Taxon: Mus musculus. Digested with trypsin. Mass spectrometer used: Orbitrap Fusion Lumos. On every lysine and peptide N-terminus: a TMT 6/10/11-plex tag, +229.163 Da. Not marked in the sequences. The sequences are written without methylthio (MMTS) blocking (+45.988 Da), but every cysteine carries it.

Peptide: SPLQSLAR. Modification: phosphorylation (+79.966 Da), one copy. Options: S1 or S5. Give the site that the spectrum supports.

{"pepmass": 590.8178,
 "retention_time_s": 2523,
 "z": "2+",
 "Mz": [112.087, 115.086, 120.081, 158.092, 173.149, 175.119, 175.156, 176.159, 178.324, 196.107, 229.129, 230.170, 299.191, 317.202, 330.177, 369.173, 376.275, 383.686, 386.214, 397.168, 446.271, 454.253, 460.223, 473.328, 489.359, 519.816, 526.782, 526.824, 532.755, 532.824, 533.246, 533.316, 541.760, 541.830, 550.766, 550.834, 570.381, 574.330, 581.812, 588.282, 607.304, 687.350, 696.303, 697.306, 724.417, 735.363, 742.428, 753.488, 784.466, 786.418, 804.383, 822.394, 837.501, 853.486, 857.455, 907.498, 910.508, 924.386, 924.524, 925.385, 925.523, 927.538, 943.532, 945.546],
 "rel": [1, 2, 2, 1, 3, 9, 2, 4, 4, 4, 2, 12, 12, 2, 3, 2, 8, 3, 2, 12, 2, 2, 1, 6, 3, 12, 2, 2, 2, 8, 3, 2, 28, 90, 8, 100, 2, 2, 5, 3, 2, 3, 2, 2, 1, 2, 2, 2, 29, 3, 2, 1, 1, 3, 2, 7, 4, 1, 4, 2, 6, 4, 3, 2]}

Site = S1; peptide = S[+79.9663]PLQSLAR. Modification at S1 explains b1 at 397.168, y4 at 446.271 and y7 at 784.466; modification at S5 does not.

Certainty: high
Marked peaks: prec-H3PO4++ (541.83), y7 (784.47), intact tag (230.17), b1 (397.17), y1 (175.12), prec-H2O++ (581.81), y2-NH3 (229.13), b5-H2O (804.38), y4 (446.27), y5 (574.33), b4 (735.36), b3 (607.30), a1 (369.17), b6-H3PO4 (837.50), immonium R-NH3 (112.09), y1-NH3 (158.09), b5 (822.39), b5-H3PO4 (724.42)